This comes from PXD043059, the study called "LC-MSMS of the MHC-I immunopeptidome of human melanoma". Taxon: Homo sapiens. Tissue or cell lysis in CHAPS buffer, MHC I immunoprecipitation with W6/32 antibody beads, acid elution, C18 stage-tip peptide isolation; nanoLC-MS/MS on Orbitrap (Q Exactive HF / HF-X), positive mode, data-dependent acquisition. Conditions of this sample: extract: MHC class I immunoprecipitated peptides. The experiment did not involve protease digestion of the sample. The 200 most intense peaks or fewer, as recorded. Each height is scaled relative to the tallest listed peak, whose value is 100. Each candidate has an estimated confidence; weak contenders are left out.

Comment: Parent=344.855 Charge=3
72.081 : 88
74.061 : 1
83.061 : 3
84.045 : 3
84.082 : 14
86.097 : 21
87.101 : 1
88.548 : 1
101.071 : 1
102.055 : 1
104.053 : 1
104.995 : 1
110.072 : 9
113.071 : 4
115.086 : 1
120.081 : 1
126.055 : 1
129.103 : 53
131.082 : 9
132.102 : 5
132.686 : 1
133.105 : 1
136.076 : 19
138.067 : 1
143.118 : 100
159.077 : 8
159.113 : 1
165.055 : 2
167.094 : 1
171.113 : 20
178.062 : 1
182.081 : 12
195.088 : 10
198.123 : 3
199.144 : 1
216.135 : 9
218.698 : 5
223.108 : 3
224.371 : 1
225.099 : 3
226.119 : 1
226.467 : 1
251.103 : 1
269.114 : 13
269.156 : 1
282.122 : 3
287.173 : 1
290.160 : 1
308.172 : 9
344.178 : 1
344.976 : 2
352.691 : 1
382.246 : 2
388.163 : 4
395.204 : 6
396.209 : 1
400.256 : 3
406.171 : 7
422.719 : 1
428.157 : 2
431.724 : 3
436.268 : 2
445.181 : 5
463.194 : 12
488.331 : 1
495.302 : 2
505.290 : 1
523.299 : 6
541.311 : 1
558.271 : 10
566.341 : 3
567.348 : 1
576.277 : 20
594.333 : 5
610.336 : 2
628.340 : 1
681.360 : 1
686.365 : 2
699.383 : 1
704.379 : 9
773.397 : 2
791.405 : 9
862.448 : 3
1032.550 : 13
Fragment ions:
| m/z | ion |
|---|---|
| 182.08 | y1 |
| 269.11 | y2 |
| 406.17 | y3 |
| 463.19 | y4 |
| 576.28 | y5 |
| 704.38 | y6 |
| 352.69 | y6^2 |
| 791.41 | y7 |
| 862.45 | y8 |
| 431.72 | y8^2 |
| 171.11 | b2 |
| 251.10 | y2-18 |
| 388.16 | y3-18 |
| 445.18 | y4-18 |
| 558.27 | y5-18 |
| 686.37 | y6-18 |
| 773.40 | y7-18 |
| 422.72 | y8-18^2 |
| 143.12 | a2 |
| 1032.55 | parent |
| 131.08 | int AS-28 |
| 159.08 | int AS |
| 167.09 | int GH-28 |
| 195.09 | int GH |
| 198.12 | int SK-18 |
| 216.14 | int SK |
| 225.10 | int HS |
| 282.12 | int GHS |
| 287.17 | int ASK |
| 308.17 | int IGH |
| 395.20 | int IGHS |
| 400.26 | int ASKI |
| 436.27 | int KIGH |
| 72.08 | immonium V |
| 84.08 | immonium K-17 |
| 86.10 | immonium L/I |
| 110.07 | immonium H |
| 136.08 | immonium Y |
| 87.10 | immonium L/I+i |
| 396.21 | int IGHS+i |
Putative peptide: AVASKIGHSY - 0.99
Modified residues: none | Monoisotopic mass: 1031.5400 Da | Explained intensity: 79% | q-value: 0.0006 | Residues whose order the peaks leave open: A1-V2